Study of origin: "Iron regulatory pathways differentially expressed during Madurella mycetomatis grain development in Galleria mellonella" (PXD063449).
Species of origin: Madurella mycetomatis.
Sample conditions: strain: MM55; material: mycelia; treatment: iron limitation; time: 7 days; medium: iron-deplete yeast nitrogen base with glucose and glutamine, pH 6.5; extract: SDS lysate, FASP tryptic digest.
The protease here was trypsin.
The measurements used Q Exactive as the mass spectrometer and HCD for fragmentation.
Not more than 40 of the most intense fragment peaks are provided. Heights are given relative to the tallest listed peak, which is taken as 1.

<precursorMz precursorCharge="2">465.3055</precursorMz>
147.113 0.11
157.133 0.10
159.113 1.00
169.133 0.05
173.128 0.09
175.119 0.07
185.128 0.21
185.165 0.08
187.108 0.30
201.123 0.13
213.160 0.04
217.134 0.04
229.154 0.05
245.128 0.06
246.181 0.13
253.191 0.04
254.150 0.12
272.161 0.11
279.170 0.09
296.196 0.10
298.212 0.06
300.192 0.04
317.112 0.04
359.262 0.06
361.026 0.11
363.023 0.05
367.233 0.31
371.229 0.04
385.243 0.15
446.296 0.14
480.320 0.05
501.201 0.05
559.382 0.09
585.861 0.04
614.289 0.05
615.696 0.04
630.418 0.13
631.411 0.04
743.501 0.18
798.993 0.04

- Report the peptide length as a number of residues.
  9 residues.

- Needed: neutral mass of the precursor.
  Applying (m/z − 1.00728) × 2 yields 928.596 Da.

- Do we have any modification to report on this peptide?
  No modifications to list.

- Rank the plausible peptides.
  SVLALSIVK (0.99)

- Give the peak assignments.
  147.113 y1+
157.133 int(LA-CO)
159.113 a2+
173.128 int(LS-CO)
185.128 int(LA)
185.165 int(VL-CO)
187.108 b2+
201.123 int(LS)
213.160 int(VL)
229.154 y2-NH3+
246.181 y2+
254.150 int(ALS-H2O)
272.161 int(ALS)
298.212 int(LAL)
300.192 b3+
359.262 y3+
371.229 b4+
385.243 int(LALS)
446.296 y4+
559.382 y5+
630.418 y6+
743.501 y7+